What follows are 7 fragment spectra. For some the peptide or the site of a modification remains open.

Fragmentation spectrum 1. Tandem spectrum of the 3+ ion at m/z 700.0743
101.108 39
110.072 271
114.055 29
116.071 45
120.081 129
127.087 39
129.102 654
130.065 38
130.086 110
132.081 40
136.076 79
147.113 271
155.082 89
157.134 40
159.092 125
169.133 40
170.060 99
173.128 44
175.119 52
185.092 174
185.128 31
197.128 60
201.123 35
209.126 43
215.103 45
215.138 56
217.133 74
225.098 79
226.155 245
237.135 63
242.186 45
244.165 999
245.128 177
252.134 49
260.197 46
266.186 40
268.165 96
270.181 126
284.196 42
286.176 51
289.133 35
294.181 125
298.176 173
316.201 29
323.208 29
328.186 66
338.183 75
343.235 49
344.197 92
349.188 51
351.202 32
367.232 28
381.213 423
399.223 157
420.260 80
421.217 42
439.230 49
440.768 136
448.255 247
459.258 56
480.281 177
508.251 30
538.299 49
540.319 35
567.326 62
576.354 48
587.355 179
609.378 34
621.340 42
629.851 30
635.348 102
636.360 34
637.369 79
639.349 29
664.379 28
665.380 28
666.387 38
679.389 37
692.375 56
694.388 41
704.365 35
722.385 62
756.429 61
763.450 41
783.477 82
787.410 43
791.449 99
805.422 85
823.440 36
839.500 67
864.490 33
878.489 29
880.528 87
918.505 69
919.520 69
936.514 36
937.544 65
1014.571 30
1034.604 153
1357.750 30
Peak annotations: none
Candidate sequences: unassigned
Precursor neutral mass: 2097.201 Da

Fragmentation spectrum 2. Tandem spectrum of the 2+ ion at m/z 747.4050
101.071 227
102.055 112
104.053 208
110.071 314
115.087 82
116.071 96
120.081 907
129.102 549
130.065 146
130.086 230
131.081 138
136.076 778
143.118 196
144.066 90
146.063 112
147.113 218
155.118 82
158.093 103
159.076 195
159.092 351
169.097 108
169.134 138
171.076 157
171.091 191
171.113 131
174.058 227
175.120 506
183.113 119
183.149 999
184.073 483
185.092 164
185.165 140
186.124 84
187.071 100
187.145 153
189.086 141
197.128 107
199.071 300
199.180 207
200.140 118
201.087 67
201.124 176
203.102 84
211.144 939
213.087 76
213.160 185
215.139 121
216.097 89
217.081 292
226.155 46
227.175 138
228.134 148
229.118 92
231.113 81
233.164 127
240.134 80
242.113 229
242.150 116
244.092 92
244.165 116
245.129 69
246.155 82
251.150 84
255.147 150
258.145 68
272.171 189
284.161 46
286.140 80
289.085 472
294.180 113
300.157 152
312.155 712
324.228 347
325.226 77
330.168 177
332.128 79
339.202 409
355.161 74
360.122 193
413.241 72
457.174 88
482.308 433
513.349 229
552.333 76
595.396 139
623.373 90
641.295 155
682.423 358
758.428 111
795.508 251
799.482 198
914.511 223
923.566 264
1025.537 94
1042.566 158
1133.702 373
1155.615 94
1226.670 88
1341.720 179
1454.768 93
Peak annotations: none
Candidate sequences: no peptide assigned
Precursor neutral mass: 1492.795 Da

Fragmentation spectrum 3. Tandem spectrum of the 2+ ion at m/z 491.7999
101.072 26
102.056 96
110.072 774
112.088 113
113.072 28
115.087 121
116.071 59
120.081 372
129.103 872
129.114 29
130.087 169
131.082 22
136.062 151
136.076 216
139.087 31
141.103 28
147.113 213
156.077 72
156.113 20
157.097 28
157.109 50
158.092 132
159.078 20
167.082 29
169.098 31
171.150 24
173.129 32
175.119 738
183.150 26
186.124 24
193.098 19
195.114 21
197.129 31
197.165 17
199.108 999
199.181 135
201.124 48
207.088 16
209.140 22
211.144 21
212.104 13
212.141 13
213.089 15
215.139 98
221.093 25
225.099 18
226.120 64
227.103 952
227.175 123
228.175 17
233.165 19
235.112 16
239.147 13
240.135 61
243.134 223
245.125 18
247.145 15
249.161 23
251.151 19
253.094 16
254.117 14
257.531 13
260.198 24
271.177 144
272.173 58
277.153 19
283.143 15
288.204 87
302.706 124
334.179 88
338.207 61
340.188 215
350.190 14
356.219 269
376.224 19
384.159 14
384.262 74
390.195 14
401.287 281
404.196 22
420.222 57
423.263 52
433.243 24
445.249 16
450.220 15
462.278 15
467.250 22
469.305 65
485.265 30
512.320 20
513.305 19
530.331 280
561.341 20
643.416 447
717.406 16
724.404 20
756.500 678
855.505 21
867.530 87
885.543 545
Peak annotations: none
Candidate sequences: unassigned
Precursor neutral mass: 981.585 Da

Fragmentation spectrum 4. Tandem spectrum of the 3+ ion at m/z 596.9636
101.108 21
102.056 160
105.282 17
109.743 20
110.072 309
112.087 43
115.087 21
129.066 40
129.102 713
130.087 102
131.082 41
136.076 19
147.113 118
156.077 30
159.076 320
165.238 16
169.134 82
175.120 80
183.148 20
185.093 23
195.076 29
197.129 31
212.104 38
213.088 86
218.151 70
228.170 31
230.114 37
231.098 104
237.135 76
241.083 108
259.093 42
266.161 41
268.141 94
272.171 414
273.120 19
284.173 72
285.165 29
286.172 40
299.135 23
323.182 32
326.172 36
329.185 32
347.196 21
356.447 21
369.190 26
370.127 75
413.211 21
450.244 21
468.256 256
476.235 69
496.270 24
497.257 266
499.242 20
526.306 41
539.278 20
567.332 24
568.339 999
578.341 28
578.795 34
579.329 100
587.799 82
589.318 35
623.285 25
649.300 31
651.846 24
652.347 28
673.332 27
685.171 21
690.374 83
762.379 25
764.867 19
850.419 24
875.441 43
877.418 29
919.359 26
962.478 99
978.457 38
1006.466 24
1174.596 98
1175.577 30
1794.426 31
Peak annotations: y1 +K at 147.113, y2 +H at 284.173, y3 +E at 413.211, y4 +L at 526.306, y8 at 978.457, y9^2+ +V at 539.278, y10 +P at 1174.596, y10^2+ at 587.799, y11^2+ +K at 651.846, b2 +EE at 259.093, y1-H2O at 129.102, y1-NH3 at 130.087, y2-H2O at 266.161, y5-H2O^2+ at 323.182, y10-H2O^2+ at 578.795, b2-H2O at 241.083, b3-H2O at 370.127, b11-H2O^2+ at 623.285, a1 at 102.056, a2 at 231.098, int PVE at 326.172, int PVEEGH at 649.300, immonium K at 101.108, immonium H at 110.072, y11^2+ isotope at 652.347
Candidate sequences:
* EEEVKPVEEGHLEHK: 99%
Calculated monoisotopic mass: 1787.8690 Da | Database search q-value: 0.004 | Precursor neutral mass: 1787.869 Da | Order taken from the database: E3-V4, E8-H11

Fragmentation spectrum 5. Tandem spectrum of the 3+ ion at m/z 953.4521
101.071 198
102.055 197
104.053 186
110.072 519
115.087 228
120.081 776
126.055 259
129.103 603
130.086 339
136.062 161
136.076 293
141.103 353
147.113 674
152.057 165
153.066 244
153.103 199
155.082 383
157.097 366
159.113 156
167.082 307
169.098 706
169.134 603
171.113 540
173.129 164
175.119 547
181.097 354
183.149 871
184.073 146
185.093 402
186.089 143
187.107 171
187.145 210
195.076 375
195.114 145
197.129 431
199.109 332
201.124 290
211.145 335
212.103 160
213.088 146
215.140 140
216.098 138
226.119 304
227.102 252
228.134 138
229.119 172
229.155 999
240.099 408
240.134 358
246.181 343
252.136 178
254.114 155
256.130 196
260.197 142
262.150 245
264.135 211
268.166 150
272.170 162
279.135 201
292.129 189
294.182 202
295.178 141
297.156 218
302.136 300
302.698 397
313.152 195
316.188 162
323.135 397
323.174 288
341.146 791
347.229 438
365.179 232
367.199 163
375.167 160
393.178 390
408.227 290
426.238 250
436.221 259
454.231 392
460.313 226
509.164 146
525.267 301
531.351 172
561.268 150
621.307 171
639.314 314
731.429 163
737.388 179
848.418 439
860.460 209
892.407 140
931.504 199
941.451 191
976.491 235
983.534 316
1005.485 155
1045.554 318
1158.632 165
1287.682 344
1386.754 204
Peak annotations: none
Candidate sequences: unassigned
Precursor neutral mass: 2857.334 Da

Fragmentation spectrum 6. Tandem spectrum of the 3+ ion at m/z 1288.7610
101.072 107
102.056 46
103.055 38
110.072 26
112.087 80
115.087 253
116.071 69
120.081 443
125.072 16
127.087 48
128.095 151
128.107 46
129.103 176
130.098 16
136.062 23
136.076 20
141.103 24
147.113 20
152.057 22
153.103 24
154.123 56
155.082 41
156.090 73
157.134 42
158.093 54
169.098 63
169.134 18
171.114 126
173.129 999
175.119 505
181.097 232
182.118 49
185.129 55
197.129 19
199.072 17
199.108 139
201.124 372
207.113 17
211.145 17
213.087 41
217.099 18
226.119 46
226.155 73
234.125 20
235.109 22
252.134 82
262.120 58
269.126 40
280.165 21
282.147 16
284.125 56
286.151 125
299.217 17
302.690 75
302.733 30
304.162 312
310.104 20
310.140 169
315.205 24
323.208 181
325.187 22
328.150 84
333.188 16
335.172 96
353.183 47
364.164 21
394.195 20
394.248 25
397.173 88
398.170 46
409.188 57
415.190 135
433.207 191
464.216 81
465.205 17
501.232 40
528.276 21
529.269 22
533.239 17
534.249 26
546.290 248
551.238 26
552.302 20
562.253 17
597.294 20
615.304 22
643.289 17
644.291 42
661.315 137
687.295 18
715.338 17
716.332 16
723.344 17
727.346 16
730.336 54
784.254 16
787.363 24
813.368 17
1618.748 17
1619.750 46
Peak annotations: none
Candidate sequences: no reliable match
Precursor neutral mass: 3863.261 Da

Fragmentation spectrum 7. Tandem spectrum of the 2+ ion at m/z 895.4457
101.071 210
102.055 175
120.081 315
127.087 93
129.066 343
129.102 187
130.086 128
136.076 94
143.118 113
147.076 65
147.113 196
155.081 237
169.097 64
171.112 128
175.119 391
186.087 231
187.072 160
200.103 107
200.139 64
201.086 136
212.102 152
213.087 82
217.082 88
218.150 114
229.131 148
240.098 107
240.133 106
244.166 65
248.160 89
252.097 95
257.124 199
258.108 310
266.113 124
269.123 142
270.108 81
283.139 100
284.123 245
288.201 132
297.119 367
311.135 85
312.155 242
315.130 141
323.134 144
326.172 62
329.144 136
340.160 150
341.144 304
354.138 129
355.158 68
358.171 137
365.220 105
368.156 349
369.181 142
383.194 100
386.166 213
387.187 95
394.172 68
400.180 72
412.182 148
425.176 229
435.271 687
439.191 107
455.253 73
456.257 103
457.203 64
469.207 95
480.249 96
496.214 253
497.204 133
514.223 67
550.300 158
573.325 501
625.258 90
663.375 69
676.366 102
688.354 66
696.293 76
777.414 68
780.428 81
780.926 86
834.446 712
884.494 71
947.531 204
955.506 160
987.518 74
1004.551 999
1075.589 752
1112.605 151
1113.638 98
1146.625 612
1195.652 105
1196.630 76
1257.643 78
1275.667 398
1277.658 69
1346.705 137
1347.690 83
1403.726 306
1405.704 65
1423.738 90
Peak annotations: none
Candidate sequences: unassigned
Precursor neutral mass: 1788.877 Da

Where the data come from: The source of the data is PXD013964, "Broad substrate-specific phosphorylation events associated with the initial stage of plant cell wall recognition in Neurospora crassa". The sample was sourced from Neurospora crassa. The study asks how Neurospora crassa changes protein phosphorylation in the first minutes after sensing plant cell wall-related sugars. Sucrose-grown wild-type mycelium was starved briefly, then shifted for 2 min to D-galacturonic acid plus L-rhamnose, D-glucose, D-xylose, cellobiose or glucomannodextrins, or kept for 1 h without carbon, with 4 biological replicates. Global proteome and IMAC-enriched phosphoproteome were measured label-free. Enzyme used for proteolysis: trypsin. These spectra were measured on Q Exactive.